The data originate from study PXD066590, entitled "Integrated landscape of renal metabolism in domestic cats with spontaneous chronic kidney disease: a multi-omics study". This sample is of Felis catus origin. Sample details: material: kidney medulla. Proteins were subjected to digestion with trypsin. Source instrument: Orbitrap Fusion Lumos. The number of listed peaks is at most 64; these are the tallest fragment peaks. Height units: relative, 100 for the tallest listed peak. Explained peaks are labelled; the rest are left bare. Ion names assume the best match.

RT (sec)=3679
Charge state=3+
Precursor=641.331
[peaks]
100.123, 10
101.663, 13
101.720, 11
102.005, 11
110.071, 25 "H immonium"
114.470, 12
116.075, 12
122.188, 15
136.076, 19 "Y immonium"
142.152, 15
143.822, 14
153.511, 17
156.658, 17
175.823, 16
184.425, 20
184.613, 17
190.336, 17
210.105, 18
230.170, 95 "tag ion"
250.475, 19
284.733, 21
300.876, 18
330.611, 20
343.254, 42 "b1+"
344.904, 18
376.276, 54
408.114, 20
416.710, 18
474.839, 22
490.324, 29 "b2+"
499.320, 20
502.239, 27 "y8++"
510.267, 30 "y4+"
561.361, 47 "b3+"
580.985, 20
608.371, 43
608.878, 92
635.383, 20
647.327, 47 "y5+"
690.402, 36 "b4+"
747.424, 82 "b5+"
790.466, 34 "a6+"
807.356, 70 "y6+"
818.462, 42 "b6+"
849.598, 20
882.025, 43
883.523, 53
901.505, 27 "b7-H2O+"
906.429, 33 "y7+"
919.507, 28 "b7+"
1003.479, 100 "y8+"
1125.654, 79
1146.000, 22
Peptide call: (tmt)-LFAEGATPVC(cam)HAYRT (confidence 0.99)
Elemental formula: C83[13C]4H133N22[15N]O24S | Theoretical neutral mass: 1920.9719 Da | Share of listed intensity explained: 49% | Source protein: Nicotinate-nucleotide pyrophosphorylase [carboxylating] (QPRT, A0ABI8AAB2) | Taxon: Felis catus